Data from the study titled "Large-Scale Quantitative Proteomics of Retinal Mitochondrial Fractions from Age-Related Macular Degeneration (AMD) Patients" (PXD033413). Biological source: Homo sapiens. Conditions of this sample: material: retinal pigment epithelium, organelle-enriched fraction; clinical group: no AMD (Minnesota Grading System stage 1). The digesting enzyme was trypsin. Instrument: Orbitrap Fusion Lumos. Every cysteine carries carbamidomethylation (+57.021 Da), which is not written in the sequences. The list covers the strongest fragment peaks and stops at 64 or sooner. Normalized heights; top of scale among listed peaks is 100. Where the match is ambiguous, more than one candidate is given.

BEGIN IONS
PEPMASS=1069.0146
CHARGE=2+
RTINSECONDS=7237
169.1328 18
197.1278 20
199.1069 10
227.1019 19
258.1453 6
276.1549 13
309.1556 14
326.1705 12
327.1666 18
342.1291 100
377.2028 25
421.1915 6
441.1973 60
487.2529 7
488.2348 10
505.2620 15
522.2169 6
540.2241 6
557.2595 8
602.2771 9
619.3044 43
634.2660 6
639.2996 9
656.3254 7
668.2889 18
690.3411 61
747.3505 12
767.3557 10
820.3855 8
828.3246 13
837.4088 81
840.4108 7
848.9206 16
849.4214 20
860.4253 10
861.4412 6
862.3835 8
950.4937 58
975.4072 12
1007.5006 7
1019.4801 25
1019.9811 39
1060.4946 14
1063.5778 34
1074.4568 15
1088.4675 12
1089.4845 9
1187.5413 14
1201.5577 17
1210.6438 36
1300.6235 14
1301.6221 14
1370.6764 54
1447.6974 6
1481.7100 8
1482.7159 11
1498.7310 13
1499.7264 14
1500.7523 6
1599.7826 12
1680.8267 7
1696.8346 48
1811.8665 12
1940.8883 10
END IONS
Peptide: VPEDPTQCFLLFANQTEK [firm, 99%]
Mods: only the fixed ones
Elemental formula: C95H145N23O31S
Calculated monoisotopic mass: 2136.0198 Da
Explained intensity: 89%
Organism: Homo sapiens
Labelled peaks: 342.1291 [int PED] | 837.4088 [y7] | 690.3411 [y6] | 441.1973 [b4] | 950.4937 [y8] | 1370.6764 [y11] | 1696.8346 [y14] | 619.3044 [y5] | 1019.9811 [y17++ isotope] | 1210.6438 [y10] | 1063.5778 [y9] | 377.2028 [y3] | 1019.4801 [y17++] | 197.1278 [b2] | 849.4214 [y14++ isotope] | 227.1019 [int PE] | 327.1666 [int PTQ] | 169.1328 [a2] | 668.2889 [int PEDPTQ] | 848.9206 [y14++] | 505.2620 [y4] | 1074.4568 [b9] | 1187.5413 [b10] | 1301.6221 [b11 isotope] | 1300.6235 [b11] | 1499.7264 [y12 isotope] | 1060.4946 [parent-NH3++] | 309.1556 [int PTQ-H2O] | 276.1549 [y2] | 1498.7310 [y12] | 747.3505 [int PTQCFL] | 326.1705 [b3] | 1599.7826 [y13] | 1811.8665 [y15] | 1482.7159 [y12-NH3 isotope] | 199.1069 [int PT] | 767.3557 [b7] | 488.2348 [y4-NH3] | 1940.8883 [y16] | 602.2771 [y5-NH3] | 639.2996 [b6] | 820.3855 [y7-NH3] | 1481.7100 [y12-NH3] | 487.2529 [y4-H2O] | 840.4108 [y14-NH3++] | 1447.6974 [b12] | 421.1915 [int CFL] | 258.1453 [y2-H2O] | 634.2660 [int PTQCF]